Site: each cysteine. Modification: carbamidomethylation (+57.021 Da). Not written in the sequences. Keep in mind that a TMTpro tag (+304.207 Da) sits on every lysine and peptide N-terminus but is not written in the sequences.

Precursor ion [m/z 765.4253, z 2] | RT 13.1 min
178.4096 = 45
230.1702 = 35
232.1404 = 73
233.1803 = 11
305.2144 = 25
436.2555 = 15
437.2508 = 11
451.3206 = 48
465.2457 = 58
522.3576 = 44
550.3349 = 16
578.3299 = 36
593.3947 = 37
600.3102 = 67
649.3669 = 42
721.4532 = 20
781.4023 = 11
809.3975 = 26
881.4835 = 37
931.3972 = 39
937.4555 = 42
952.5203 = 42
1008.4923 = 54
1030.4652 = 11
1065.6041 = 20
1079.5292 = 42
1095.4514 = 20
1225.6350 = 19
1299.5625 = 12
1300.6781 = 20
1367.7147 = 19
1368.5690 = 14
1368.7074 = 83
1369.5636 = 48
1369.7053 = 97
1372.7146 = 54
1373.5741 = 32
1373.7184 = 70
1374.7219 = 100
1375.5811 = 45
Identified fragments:
* 451.3206 = y1
* 522.3576 = y2
* 593.3947 = y3
* 721.4532 = y4
* 881.4835 = y5
* 952.5203 = y6
* 1065.6041 = y7
* 465.2457 = b1
* 578.3299 = b2
* 649.3669 = b3
* 809.3975 = b4
* 937.4555 = b5
* 1008.4923 = b6
* 1079.5292 = b7
* 437.2508 = a1
* 550.3349 = a2
* 781.4023 = a4
* 305.2144 = intact tag
Plausible peptides:
* CIACQAAK: 99%
PTMs: only the fixed ones; Calculated mass: 1528.8351 Da; Error: +0.6 ppm; Intensity explained: 40%; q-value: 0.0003; Taxon: Homo sapiens

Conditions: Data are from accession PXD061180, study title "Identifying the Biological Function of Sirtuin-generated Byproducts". The analysed material came from Homo sapiens. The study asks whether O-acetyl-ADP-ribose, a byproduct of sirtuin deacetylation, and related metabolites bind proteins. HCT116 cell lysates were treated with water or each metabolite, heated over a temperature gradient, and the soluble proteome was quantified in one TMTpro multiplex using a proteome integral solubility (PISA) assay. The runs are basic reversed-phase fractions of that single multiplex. Conditions of this sample: strain: HCT116; material: cell lysate; extract: soluble fraction after 48-58 °C heat gradient; multiplexed treatments: water control, O-acetyl-ADP-ribose, ADP-ribose, nicotinamide, NAD, AMP (1 mM each). Digestion: trypsin. MS/MS on Orbitrap Fusion Lumos, fragmentation by HCD.